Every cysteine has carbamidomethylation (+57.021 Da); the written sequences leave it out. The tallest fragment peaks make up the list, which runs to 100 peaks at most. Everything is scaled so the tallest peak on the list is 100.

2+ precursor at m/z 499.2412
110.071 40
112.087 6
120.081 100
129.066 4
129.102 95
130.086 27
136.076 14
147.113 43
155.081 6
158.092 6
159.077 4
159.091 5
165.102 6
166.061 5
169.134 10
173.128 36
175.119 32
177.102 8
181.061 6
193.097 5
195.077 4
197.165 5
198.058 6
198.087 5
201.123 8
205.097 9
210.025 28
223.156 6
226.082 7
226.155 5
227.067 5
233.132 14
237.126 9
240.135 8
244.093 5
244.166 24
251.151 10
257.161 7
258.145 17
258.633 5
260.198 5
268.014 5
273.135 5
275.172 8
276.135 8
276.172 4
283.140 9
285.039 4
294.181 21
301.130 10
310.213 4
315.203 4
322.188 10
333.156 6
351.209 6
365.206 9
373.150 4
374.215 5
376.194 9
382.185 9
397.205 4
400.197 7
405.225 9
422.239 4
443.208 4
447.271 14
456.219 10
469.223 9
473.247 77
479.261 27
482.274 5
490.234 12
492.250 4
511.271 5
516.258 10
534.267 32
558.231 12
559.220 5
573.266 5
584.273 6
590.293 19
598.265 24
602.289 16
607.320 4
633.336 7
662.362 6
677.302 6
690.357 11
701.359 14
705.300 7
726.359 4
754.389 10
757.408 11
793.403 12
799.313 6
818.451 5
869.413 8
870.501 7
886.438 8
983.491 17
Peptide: QDFQGFQK - 99%
Monoisotopic mass: 996.4665 Da | Share of listed intensity explained: 35% | Backbone bonds with an ion: 7 of 7 | Order taken from the database: none
Interpreted peaks: 120.08 -> immonium F; 129.10 -> y1-H2O; 147.11 -> y1; 479.26 -> y4; 130.09 -> y1-NH3; 590.29 -> y5-NH3; 258.15 -> y2-NH3; 490.23 -> precursor-H2O^2; 558.23 -> b5-H2O; 754.39 -> y6; 869.41 -> y7; 240.14 -> y4^2; 275.17 -> y2; 705.30 -> b6-H2O; 257.16 -> y2-H2O; 226.08 -> b2-H2O; 333.16 -> int(FQG); 244.09 -> b2; 227.07 -> b2-NH3; 559.22 -> b5-NH3; 422.24 -> y3; 607.32 -> y5; 373.15 -> b3-H2O
Looks chimeric with: M(ox)IIHPGQVEPSNR (3+), giving 175.12 -> y1; 376.19 -> y3; 473.25 -> y4; 511.27 -> b4; 602.29 -> y5; 701.36 -> y6; 793.40 -> b7; 886.44 -> y8; 983.49 -> y9

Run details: Digest: trypsin. Peptides were fragmented with HCD and the spectra were recorded on Orbitrap Exploris 480.